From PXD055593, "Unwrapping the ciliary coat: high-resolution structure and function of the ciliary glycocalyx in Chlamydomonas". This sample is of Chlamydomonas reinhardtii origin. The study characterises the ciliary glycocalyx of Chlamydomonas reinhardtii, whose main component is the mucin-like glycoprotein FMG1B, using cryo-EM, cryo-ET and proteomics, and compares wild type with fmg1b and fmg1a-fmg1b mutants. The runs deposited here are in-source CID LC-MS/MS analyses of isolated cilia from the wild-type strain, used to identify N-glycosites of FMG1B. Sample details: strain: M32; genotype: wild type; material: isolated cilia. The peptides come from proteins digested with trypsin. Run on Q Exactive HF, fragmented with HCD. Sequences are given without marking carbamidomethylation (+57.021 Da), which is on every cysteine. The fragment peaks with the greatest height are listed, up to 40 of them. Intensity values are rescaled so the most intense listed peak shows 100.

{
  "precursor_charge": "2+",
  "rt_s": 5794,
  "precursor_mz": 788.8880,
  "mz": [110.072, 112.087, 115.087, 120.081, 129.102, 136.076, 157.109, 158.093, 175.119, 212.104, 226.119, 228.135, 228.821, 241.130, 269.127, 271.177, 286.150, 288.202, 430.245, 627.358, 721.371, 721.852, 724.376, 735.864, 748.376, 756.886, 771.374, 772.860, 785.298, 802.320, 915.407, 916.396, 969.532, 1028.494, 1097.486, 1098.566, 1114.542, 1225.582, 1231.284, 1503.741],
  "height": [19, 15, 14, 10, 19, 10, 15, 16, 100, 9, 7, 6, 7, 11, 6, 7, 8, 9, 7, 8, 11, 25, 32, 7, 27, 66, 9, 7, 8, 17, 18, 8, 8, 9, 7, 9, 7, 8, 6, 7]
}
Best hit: REEEEELINM(+15.99)LR
Conf.: secure
Calculated monoisotopic mass: 1575.7563 Da
Mass error: +3.3 ppm
Protein match: Meiosis-specific nuclear structural protein 1 (CHLRE_17g737100v5, A0A2K3CRG7)
Taxon: Chlamydomonas reinhardtii
Observed mass: 1575.761 Da
Order not fixed by the main ion series: R1-E2, N9-M10
Ions assigned:
| m/z | ion |
|---|---|
| 175.119 | y1 |
| 288.202 | y2 |
| 286.150 | b2 |
| 802.320 | b6 |
| 915.407 | b7 |
| 1028.494 | b8 |
| 157.109 | y1-H2O |
| 158.093 | y1-NH3 |
| 271.177 | y2-NH3 |
| 969.532 | y8-CH4SO |
| 269.127 | b2-NH3 |
| 785.298 | b6-NH3 |
| 756.886 | precursor-CH4SO++ |
| 112.087 | imm. R-NH3 |